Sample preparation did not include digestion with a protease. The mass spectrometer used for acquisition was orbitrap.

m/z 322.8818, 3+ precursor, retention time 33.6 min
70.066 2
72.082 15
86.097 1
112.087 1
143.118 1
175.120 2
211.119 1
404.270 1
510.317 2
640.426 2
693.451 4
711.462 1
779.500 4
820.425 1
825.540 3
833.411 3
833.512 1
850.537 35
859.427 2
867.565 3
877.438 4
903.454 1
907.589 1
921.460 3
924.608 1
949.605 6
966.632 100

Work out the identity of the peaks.
175.120: y1 | 640.426: y5 | 867.565: y7 | 693.451: b6 | 510.317: y4-NH3 | 779.500: y6-NH3 | 850.537: y7-NH3 | 143.118: a2 | 966.632: p | 70.066: P immonium | 72.082: V immonium | 86.097: L/I immonium | 112.087: R-NH3 immonium

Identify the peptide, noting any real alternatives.
VARIPRVR (confident)

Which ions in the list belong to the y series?
y1, y5 and y7.